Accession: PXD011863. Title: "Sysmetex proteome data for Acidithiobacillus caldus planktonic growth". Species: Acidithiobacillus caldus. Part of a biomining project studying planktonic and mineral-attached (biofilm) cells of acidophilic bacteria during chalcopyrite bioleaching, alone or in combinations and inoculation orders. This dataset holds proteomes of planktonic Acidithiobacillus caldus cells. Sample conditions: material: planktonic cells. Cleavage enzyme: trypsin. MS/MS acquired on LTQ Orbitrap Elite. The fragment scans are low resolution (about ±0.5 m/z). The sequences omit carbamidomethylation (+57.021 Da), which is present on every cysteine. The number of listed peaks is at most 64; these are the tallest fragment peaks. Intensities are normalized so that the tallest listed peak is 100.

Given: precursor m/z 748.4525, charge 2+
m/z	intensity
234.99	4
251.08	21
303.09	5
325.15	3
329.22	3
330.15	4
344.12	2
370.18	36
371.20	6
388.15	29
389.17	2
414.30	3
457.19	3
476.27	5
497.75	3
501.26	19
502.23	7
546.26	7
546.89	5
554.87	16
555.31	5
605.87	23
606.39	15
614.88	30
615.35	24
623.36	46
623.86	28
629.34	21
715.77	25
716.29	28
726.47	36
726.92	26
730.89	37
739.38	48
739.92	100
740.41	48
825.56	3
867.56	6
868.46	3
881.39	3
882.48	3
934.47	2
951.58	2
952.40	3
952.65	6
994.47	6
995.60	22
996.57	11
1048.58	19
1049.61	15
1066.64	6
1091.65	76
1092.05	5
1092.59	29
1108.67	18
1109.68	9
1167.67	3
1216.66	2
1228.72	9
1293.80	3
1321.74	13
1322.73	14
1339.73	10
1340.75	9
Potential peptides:
1. LHHPLLRKPGTAR, 99%
Mods: none; Chemical formula: C67H114N24O15; Error: +0.6 ppm; Share of listed intensity explained: 41%; Backbone bonds with an ion: 5 of 12; From protein: Formate dehydrogenase (BAE30_07345, A0A1E7YWK7); Measured neutral mass: 1494.890 Da; Residues whose order the peaks leave open: L1-H2, P4-R7, P9-A12
Matched peaks: 251.08 b(2); 329.22 y(3)-H2O; 330.15 y(3)-NH3; 370.18 b(3)-H2O; 388.15 b(3); 389.17 b(3)+i; 457.19 a(4); 501.26 y(5); 502.23 y(5)+i; 554.87 y(10)²⁺; 623.36 y(11)²⁺; 629.34 y(6); 739.38 precursor-H2O²⁺; 867.56 b(7); 868.46 b(7)+i; 995.60 b(8); 996.57 b(8)+i; 1091.65 y(10)-NH3; 1108.67 y(10); 1109.68 y(10)+i; 1228.72 y(11)-NH3; 1293.80 a(12); 1321.74 b(12)